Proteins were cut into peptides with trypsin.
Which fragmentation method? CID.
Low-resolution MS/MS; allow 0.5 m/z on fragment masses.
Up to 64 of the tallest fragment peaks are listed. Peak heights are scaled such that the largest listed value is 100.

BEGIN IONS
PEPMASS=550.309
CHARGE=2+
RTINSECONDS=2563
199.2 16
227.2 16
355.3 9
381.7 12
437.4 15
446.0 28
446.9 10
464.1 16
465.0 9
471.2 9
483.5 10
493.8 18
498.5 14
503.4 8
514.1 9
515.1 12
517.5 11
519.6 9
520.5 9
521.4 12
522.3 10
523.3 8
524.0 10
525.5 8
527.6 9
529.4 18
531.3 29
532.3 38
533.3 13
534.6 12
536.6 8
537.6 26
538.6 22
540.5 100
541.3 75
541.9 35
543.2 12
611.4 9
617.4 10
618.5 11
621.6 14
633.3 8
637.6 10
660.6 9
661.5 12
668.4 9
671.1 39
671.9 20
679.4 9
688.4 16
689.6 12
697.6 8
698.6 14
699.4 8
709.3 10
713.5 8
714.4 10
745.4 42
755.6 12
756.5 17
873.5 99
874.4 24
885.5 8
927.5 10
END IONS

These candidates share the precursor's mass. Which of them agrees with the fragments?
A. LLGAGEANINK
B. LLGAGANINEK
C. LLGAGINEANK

The answer is B, LLGAGANINEK.

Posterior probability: 99%
Marked peaks: 199.2: a2 | 227.2: b2 | 355.3: b4 | 437.4: y9²⁺ | 483.5: b6 | 503.4: y4 | 617.4: y5 | 688.4: y6 | 745.4: y7 | 873.5: y9 | 874.4: y9 isotope